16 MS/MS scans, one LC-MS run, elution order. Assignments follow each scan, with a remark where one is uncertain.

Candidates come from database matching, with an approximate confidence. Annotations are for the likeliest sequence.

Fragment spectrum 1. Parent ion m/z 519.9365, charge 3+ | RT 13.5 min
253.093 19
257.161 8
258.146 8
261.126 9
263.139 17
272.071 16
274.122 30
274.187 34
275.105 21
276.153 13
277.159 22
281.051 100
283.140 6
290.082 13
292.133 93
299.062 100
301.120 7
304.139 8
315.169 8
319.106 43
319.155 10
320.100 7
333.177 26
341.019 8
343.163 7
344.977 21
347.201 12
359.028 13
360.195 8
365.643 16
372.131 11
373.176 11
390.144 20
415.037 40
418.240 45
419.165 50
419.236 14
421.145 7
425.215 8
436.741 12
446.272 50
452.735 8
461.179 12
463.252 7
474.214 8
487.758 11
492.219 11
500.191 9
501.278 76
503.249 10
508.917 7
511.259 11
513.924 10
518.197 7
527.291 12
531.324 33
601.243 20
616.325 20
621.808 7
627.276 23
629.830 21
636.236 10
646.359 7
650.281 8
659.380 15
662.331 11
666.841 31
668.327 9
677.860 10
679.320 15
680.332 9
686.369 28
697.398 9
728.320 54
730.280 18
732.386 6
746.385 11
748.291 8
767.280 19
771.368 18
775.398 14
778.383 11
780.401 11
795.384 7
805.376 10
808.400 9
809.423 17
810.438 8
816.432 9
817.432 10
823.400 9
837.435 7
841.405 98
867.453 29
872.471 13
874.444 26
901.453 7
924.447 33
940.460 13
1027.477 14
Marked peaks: 257.161 = y5-H2O^2 | 347.201 = y3 | 418.240 = y4 | 513.924 = precursor-H2O^3 | 527.291 = b5 | 531.324 = y5 | 629.830 = y11^2 | 659.380 = y6 | 677.860 = y12-NH3^2 | 686.369 = y12^2 | 771.368 = b7 | 1027.477 = b9
Candidates:
1. DALARN(+0.98)EQQLATAR, probability 85%
2. something unlisted, probability 15%
Error: -1.9 ppm

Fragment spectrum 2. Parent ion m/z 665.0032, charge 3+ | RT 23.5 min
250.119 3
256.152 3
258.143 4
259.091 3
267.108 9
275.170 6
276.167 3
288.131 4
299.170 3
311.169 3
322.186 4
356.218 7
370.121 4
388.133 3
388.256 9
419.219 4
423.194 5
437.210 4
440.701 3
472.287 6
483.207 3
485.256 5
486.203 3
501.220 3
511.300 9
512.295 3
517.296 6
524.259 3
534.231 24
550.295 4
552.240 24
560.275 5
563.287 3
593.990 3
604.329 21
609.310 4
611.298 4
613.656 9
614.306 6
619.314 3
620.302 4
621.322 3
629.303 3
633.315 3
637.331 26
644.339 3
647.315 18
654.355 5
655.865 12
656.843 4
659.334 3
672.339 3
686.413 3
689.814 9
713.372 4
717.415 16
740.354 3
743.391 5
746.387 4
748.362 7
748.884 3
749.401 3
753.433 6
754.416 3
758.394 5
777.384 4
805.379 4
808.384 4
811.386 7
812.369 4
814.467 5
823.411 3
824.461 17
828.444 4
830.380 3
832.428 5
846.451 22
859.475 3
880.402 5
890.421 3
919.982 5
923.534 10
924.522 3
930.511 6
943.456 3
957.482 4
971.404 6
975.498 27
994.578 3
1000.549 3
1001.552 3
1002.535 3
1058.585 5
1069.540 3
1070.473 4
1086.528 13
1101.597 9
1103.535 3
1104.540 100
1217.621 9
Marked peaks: 258.143 = y3-NH3 | 275.170 = y3 | 322.186 = b3 | 388.256 = y4 | 486.203 = b9^2 | 524.259 = b5 | 611.298 = b6 | 637.331 = y6-NH3 | 654.355 = y6 | 659.334 = precursor-NH3^3 | 753.433 = y7 | 811.386 = b8 | 824.461 = y8 | 923.534 = y9 | 971.404 = b9 | 1070.473 = b10
Candidates:
1. LAHMASAEC(+57.02)VVAVEHIAGK, probability 99%
Error: -2.2 ppm

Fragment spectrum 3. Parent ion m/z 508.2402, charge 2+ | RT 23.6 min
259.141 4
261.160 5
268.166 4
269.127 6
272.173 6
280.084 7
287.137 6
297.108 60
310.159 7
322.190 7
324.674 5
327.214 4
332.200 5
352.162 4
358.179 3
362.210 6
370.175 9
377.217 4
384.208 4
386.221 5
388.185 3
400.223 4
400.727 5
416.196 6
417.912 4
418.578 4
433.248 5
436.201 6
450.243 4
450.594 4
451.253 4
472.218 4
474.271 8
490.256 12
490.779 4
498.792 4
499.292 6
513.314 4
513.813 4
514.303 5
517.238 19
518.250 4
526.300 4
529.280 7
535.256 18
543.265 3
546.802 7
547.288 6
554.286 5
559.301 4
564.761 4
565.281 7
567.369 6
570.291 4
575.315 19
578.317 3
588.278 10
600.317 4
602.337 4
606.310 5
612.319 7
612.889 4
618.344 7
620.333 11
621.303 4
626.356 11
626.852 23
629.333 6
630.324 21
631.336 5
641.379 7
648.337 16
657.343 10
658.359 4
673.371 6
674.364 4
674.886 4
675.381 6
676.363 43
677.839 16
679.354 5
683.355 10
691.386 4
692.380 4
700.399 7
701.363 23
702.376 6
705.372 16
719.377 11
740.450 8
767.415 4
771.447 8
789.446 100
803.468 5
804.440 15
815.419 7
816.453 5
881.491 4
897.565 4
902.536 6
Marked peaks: 259.141 = a4 | 269.127 = b4-H2O | 287.137 = b4 | 297.108 = y2 | 332.200 = internal FLA | 362.210 = internal TFL | 370.175 = b5-H2O | 388.185 = b5 | 433.248 = internal ATFL | 517.238 = b6-H2O | 535.256 = b6 | 630.324 = b7-H2O | 648.337 = b7 | 691.386 = a8 | 701.363 = b8-H2O | 719.377 = b8
Candidates:
1. TGGATFLAYD, probability 99%
Error: +0.0 ppm

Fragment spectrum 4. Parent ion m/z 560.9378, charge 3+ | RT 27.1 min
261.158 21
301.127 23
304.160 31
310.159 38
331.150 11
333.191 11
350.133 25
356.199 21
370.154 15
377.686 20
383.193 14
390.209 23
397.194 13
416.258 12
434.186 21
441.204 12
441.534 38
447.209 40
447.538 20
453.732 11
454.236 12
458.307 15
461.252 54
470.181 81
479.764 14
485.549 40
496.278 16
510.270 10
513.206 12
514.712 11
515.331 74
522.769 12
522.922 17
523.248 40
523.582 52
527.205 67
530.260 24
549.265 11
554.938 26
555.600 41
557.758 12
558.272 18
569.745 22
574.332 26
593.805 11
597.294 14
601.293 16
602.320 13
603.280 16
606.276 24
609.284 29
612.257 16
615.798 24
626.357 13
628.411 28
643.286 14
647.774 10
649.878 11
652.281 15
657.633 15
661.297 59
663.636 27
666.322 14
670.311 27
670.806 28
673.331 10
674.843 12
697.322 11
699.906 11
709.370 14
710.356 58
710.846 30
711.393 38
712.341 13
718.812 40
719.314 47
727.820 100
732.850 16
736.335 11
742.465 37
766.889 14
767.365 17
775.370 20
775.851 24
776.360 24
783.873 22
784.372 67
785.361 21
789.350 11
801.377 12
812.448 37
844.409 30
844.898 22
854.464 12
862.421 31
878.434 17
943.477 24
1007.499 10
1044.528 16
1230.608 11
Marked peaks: 447.209 = y13^3 | 458.307 = y4 | 485.549 = y14^3 | 515.331 = y5 | 523.248 = y15^3 | 523.582 = y15^3 isotope | 554.938 = precursor-H2O^3 | 606.276 = y12^2 | 628.411 = y6 | 661.297 = y13-H2O^2 | 670.311 = y13^2 | 712.341 = b7-NH3 | 718.812 = y14-H2O^2 | 719.314 = y14-NH3^2 | 727.820 = y14^2 | 742.465 = y7 | 775.370 = y15-H2O^2 | 775.851 = y15-NH3^2 | 784.372 = y15^2
Candidates:
1. LLDQGMAGDNIGALVR and a calcium ion in place of two protons (+37.947 Da), position not fixed by the fragments, probability 90%

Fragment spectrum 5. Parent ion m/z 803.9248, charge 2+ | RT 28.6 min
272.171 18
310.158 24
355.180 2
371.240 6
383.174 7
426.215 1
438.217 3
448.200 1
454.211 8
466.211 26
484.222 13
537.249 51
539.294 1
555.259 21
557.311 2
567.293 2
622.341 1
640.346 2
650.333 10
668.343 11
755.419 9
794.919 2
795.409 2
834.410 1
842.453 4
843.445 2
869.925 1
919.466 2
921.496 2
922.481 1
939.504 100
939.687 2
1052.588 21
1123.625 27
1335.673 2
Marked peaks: 272.171 = y2 | 371.240 = y3 | 426.215 = internal K(+226.08)A | 466.211 = b2-H2O | 484.222 = b2 | 537.249 = b3-H2O | 555.259 = b3 | 640.346 = a4 | 650.333 = b4-H2O | 668.343 = b4 | 755.419 = y6 | 794.919 = precursor-H2O^2 | 795.409 = precursor-NH3^2 | 834.410 = b6-H2O | 842.453 = y7 | 921.496 = y8-H2O | 922.481 = y8-NH3 | 939.504 = y8 | 1052.588 = y9 | 1123.625 = y10 | 1335.673 = b10
Candidates:
1. EK(+226.08)ALPSPTWVPR, probability 90%
Error: +0.8 ppm

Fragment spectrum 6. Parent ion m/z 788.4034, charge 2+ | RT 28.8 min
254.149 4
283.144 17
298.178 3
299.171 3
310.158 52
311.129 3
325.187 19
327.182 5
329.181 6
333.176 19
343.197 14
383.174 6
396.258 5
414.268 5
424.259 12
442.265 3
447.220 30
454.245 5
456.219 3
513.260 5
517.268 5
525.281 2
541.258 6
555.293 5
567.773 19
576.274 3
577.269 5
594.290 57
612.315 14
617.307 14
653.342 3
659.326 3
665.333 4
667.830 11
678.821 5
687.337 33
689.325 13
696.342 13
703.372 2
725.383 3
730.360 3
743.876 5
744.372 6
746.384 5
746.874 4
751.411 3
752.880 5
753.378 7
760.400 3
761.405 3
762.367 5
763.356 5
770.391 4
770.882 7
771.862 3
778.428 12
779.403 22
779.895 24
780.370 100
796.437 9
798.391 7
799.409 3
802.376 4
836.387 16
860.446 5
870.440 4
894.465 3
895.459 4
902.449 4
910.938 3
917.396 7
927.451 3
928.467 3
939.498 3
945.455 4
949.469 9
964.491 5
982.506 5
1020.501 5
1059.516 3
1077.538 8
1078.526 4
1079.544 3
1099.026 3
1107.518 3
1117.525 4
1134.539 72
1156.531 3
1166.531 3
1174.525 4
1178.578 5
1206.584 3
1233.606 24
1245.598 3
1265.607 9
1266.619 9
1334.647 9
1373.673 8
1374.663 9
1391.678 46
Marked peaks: 325.187 = b4-H2O | 333.176 = y3 | 343.197 = b4 | 414.268 = a5 | 424.259 = b5-H2O | 442.265 = b5 | 447.220 = y4 | 454.245 = internal VK(+226.08) | 513.260 = internal K(+226.08)W-CO | 541.258 = internal K(+226.08)W | 555.293 = internal TVK(+226.08) | 567.773 = y7^2 | 576.274 = y5-H2O | 594.290 = y5 | 612.315 = internal GTVK(+226.08) | 617.307 = y8^2 | 667.830 = y9^2 | 687.337 = y10-H2O^2 | 696.342 = y10^2 | 743.876 = y11-H2O^2 | 744.372 = y11-NH3^2 | 752.880 = y11^2 | 753.378 = y11^2 isotope | 778.428 = b6-H2O | 779.403 = precursor-H2O^2 | 779.895 = precursor-NH3^2 | 780.370 = y6 | 796.437 = b6 | 1134.539 = y7 | 1233.606 = y8 | 1334.647 = y9 | 1373.673 = y10-H2O | 1391.678 = y10
Candidates:
1. AIGTVK(+226.08)WFNDAK, probability 90%
Error: +0.5 ppm

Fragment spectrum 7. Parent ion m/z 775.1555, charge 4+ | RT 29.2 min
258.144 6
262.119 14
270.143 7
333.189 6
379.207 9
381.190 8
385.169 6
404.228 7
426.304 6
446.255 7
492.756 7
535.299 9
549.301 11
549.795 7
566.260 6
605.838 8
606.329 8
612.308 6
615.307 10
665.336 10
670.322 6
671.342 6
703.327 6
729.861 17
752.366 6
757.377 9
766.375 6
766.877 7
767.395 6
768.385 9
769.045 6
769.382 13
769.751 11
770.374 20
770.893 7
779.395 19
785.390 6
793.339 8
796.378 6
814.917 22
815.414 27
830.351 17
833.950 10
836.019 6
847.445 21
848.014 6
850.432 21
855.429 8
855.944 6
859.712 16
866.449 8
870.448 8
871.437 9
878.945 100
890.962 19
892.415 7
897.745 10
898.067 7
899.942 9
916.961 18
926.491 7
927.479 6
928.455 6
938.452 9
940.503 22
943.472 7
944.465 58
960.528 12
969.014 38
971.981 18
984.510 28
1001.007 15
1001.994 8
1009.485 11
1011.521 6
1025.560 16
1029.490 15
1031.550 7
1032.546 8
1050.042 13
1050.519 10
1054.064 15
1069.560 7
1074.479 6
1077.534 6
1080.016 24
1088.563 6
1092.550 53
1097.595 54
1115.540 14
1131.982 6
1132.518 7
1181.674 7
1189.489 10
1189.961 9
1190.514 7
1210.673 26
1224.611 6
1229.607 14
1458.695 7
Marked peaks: 426.304 = b4 | 492.756 = b11^2 | 549.301 = b12^2 | 605.838 = b13^2 | 615.307 = y11^2 | 670.322 = y12-H2O^2 | 729.861 = y13^2 | 770.893 = precursor-NH3^4 | 779.395 = y14^2 | 814.917 = y15^2 | 815.414 = y15^2 isotope | 850.432 = y16^2 | 866.449 = y8 | 878.945 = y17^2 | 926.491 = b20-NH3^2 | 927.479 = b10 | 944.465 = y18^2 | 984.510 = b11 | 1001.007 = y19^2 | 1077.534 = y21-NH3^2 | 1092.550 = y10 | 1097.595 = b12 | 1210.673 = b13 | 1229.607 = y11 | 1458.695 = y13
Candidates:
1. KLAIQGGSN(+0.98)GGLLMGAAVTQHPEMYGAVVAR, probability 80%
2. something unlisted, probability 20%

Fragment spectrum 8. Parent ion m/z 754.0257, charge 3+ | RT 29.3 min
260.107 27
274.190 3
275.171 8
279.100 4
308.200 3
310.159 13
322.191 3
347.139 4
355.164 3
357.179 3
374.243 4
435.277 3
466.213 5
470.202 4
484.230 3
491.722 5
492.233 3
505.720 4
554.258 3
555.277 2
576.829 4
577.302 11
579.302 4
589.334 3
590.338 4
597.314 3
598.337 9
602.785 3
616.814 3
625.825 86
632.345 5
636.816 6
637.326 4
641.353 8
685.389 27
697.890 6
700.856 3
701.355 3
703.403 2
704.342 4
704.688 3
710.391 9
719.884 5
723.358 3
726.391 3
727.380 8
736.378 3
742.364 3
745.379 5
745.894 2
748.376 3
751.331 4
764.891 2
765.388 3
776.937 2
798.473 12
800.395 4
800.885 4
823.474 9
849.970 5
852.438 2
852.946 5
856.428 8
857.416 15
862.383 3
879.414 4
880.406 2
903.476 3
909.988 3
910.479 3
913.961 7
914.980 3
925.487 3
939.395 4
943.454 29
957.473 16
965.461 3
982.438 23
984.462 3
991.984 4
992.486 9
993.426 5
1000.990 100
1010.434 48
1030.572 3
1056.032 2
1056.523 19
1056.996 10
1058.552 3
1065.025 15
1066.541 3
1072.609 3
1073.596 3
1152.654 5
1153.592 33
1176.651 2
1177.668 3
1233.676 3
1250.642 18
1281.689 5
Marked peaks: no assignments
Candidates: not identified

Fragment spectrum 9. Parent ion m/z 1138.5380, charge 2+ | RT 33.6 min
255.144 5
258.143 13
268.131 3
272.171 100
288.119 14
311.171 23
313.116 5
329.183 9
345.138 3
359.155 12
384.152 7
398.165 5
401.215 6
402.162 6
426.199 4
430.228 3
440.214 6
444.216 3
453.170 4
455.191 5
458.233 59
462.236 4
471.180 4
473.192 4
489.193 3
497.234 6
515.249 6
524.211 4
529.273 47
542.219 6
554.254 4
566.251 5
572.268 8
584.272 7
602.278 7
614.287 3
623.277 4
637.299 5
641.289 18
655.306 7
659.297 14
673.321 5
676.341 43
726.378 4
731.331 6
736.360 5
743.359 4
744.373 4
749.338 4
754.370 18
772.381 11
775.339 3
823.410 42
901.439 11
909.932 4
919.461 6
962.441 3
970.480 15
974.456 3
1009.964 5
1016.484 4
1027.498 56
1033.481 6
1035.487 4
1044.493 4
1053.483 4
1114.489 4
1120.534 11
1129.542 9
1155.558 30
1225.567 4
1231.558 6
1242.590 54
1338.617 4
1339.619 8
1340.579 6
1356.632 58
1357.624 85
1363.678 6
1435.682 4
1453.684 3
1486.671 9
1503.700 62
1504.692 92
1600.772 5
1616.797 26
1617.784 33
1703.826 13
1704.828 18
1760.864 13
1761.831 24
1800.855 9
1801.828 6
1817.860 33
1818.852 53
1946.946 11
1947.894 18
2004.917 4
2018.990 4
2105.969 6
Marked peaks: 255.144 = y2-NH3 | 258.143 = b3 | 272.171 = y2 | 288.119 = internal SAE | 311.171 = b4-H2O | 329.183 = b4 | 345.138 = internal SAEG | 401.215 = y3 | 430.228 = a5 | 440.214 = b5-H2O | 458.233 = b5 | 497.234 = b6-H2O | 515.249 = b6 | 529.273 = y5 | 554.254 = b7-H2O | 572.268 = b7 | 641.289 = b8-H2O | 659.297 = b8 | 676.341 = y6 | 754.370 = b9-H2O | 772.381 = b9 | 823.410 = y7 | 901.439 = b10-H2O | 909.932 = y17^2 | 919.461 = b10 | 970.480 = y8 | 974.456 = y18^2 | 1009.964 = y19^2 | 1016.484 = b11-H2O | 1027.498 = y9 | 1044.493 = y20-H2O^2 | 1053.483 = y20^2 | 1129.542 = precursor-H2O^2 | 1155.558 = y10 | 1225.567 = y11-NH3 | 1231.558 = b13-H2O | 1242.590 = y11 | 1339.619 = y12-H2O | 1340.579 = y12-NH3 | 1357.624 = y12 | 1453.684 = b15 | 1486.671 = y13-H2O | 1504.692 = y13 | 1600.772 = y14-NH3 | 1617.784 = y14 | 1704.828 = y15 | 1761.831 = y16 | 1800.855 = b18-H2O | 1801.828 = b18-NH3 | 1818.852 = b18 | 1947.894 = y18 | 2004.917 = b20 | 2105.969 = y20
Candidates:
1. AVSAEGGSLFN(+0.98)SQGFFFAGEPR, probability 99%
Error: +3.0 ppm

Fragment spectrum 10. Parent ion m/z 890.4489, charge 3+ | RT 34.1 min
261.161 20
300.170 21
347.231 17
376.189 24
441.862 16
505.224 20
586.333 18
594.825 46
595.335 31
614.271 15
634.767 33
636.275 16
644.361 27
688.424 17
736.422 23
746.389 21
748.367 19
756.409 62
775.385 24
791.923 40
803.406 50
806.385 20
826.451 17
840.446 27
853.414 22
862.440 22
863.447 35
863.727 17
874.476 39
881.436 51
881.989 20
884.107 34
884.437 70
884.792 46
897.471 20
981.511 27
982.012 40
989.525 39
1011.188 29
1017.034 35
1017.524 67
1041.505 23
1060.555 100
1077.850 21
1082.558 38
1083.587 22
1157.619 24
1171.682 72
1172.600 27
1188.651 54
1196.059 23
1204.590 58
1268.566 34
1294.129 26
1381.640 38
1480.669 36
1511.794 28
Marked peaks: 261.161 = b2 | 347.231 = y3 | 376.189 = b3 | 505.224 = b4 | 594.825 = y11^2 | 634.767 = b11^2 | 636.275 = b5 | 644.361 = y12^2 | 688.424 = y6 | 736.422 = y14^2 | 874.476 = y8 | 884.107 = precursor-H2O^3 | 884.437 = precursor-NH3^3 | 981.511 = y18^2 | 982.012 = y18^2 isotope | 989.525 = y9 | 1017.034 = y19^2 | 1060.555 = y10 | 1082.558 = y20^2 | 1188.651 = y11 | 1196.059 = b22-H2O^2 | 1204.590 = y22^2 | 1381.640 = b12 | 1480.669 = b13
Candidates:
1. LFDEMASKC(+57.02)DALVKADADVLESIK via the M+1 peak, probability 50%
2. LFDEMASKC(+57.02)DALVKADADVIESIK via the M+1 peak, probability 50%

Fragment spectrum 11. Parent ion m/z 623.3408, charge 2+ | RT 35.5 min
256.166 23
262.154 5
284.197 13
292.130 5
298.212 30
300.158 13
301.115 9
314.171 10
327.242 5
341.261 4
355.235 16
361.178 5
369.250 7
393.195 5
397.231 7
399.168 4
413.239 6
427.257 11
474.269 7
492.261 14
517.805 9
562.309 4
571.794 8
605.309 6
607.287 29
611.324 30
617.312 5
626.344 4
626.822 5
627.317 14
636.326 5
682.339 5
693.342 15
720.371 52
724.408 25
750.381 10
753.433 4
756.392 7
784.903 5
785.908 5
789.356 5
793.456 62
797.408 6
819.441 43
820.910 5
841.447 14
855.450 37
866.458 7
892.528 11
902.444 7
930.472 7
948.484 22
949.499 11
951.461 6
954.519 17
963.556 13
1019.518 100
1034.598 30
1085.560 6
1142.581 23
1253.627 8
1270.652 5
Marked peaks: 262.154 = y2 | 298.212 = b3 | 300.158 = internal AEV | 314.171 = internal LAE | 393.195 = y3 | 413.239 = internal LAEV | 427.257 = b4 | 492.261 = y4 | 607.287 = y5 | 720.371 = y6 | 819.441 = y7 | 930.472 = y8-H2O | 948.484 = y8 | 1019.518 = y9
Candidates:
1. LLAEVLDVMSR, probability 90%
Error: -10.3 ppm

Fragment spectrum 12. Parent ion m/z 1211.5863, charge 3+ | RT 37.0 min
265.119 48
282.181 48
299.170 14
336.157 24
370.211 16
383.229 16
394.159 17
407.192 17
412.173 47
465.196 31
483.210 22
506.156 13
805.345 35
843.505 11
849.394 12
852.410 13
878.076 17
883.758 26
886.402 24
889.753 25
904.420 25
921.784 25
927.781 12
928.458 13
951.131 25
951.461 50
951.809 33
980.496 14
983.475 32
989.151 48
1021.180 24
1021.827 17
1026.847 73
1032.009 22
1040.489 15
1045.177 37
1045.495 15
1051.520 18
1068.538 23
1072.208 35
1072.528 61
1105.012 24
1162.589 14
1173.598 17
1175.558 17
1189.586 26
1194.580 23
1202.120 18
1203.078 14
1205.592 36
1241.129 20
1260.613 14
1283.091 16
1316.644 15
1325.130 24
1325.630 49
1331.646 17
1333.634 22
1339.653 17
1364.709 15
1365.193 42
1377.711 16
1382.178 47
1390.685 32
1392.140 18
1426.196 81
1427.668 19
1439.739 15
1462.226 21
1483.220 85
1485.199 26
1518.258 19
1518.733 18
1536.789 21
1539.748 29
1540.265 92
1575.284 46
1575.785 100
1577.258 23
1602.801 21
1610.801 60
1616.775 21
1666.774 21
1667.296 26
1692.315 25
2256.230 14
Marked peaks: 282.181 = b3-H2O | 299.170 = internal LAN | 336.157 = internal AYT | 370.211 = internal ANLA | 383.229 = b4-H2O | 394.159 = y3-H2O | 407.192 = internal AAYT | 412.173 = y3 | 465.196 = y4-H2O | 483.210 = y4 | 506.156 = internal TC(+57.02)ED | 805.345 = b7 | 852.410 = y8 | 886.402 = b8-H2O | 904.420 = b8 | 951.461 = y18-NH3^2 | 1189.586 = b21^2 | 1205.592 = precursor-NH3^3 | 1325.130 = b24-H2O^2 | 1325.630 = b24-NH3^2 | 1382.178 = b25-NH3^2 | 1390.685 = b25^2 | 1426.196 = b26^2 | 1483.220 = b27^2 | 1539.748 = b28^2 | 1575.284 = b29^2 | 1575.785 = b29^2 isotope | 1610.801 = b30^2 | 1666.774 = y30^2 | 1692.315 = b31^2
Candidates:
1. VTVTC(+57.02)EDVPEGIRQEDHIEGLTSTLANLAAYTE via the M+1 peak, probability 90%

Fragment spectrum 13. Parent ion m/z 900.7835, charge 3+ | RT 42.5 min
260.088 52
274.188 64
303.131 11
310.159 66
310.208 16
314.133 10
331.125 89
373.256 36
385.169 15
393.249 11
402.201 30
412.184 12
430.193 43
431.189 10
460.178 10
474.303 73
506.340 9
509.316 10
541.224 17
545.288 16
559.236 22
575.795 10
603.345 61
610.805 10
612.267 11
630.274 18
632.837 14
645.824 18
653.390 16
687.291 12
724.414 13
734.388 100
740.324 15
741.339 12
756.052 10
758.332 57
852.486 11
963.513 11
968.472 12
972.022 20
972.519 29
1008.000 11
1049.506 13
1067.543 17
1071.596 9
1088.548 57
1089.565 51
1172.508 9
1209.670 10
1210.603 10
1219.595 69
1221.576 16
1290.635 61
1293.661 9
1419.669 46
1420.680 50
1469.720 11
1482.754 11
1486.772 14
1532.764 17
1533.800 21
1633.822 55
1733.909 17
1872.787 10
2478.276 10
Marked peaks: 260.088 = b3 | 274.188 = y2 | 303.131 = a4 | 331.125 = b4 | 373.256 = y3 | 402.201 = a5 | 412.184 = b5-H2O | 430.193 = b5 | 474.303 = y4 | 541.224 = b6-H2O | 559.236 = b6 | 603.345 = y5 | 612.267 = b7-H2O | 630.274 = b7 | 645.824 = y9^2 | 653.390 = internal PLVTLE | 687.291 = b8 | 734.388 = y6 | 740.324 = b9-H2O | 758.332 = b9 | 968.472 = b11 | 972.022 = y15^2 | 972.519 = y15^2 isotope | 1049.506 = b19^2 | 1067.543 = b12 | 1219.595 = y8 | 1290.635 = y9 | 1419.669 = y10 | 1420.680 = y10 isotope | 1532.764 = y11 | 1633.822 = y12
Candidates:
1. SGDAVEAGAPLVTLEAMK(+226.08)METVVR, probability 90%
Error: -1.7 ppm

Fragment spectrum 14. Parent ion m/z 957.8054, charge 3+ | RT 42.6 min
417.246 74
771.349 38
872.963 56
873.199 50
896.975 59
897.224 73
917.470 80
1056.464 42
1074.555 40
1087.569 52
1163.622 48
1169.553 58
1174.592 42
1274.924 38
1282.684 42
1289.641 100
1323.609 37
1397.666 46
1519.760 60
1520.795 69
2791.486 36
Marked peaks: 417.246 = y3 | 771.349 = b7 | 917.470 = y8 | 1056.464 = b10 | 1087.569 = y10 | 1169.553 = b11 | 1174.592 = y11 | 1289.641 = y12 | 1397.666 = b13
Candidates:
1. HFEGAQTLDGLLDLADSGLDSAQVLER via the M+1 peak, probability 90%

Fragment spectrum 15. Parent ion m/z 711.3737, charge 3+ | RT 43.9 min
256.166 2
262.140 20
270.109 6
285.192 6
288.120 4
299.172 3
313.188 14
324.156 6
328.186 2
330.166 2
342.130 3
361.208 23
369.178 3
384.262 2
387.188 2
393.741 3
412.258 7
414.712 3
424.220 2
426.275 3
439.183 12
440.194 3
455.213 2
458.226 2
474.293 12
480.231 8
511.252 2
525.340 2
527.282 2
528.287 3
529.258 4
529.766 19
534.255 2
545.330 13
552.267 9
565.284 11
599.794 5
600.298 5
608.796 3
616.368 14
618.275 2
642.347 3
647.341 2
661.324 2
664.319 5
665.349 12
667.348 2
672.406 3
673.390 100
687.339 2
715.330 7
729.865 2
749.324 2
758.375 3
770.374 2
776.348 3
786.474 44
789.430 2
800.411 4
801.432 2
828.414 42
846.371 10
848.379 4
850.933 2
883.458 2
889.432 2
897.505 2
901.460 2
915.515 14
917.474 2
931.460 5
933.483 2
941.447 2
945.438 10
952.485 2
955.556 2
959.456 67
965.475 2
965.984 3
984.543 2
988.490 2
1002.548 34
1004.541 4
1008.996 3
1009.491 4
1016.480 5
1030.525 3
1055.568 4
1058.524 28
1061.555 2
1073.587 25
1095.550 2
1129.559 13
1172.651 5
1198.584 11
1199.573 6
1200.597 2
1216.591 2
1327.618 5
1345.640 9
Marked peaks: 256.166 = internal AAI | 262.140 = y2 | 270.109 = internal ASE-H2O | 288.120 = internal ASE | 313.188 = internal LGAA | 324.156 = internal PPE | 328.186 = internal IVD | 330.166 = internal SEL | 342.130 = internal PED | 361.208 = y3 | 387.188 = internal VASE | 393.741 = y8^2 | 439.183 = internal PPED | 455.213 = internal PEDL | 474.293 = y4 | 528.287 = y11-H2O^2 | 534.255 = b5-H2O | 545.330 = y5 | 552.267 = b5 | 616.368 = y6 | 618.275 = internal PEDLY | 647.341 = b6-H2O | 665.349 = b6 | 673.390 = y7 | 715.330 = internal PPEDLY | 749.324 = internal PEDLYM | 786.474 = y8 | 828.414 = b7 | 897.505 = y9-H2O | 915.515 = y9 | 931.460 = a8 | 941.447 = b8-H2O | 959.456 = b8 | 984.543 = y10-H2O | 1002.548 = y10 | 1030.525 = a9 | 1055.568 = y11-H2O | 1058.524 = b9 | 1073.587 = y11 | 1129.559 = b10 | 1172.651 = y12 | 1198.584 = b11-H2O | 1216.591 = b11 | 1327.618 = b12-H2O | 1345.640 = b12
Candidates:
1. LPPEDLYMVASELGAAIVDK via the M+1 peak, probability 98%

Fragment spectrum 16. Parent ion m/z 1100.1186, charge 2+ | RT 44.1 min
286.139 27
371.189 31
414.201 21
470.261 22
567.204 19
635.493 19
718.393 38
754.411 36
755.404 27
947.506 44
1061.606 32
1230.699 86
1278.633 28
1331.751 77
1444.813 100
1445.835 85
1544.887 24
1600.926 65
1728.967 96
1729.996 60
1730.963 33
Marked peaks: 286.139 = internal GEV | 371.189 = b4 | 470.261 = b5 | 718.393 = y6 | 754.411 = b9 | 947.506 = y8 | 1230.699 = y11 | 1331.751 = y12 | 1444.813 = y13 | 1600.926 = y15 | 1728.967 = y17
Candidates:
1. LAGEVGAGVLTGLLTQSLEELK via the M+1 peak, probability 90%

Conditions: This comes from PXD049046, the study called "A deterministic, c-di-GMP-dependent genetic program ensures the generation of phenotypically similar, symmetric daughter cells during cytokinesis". The biological material was derived from Myxococcus xanthus. Experimental condition: material: cells; treatment: biotin 100 µM and cephalexin 35 µg/ml; time: 4 h; medium: 1% CTT liquid medium; extract: streptavidin enrichment of biotinylated proteins, on-bead tryptic digest. Protein cleavage by trypsin. Note that the data were acquired on Orbitrap Exploris 480 with HCD fragmentation.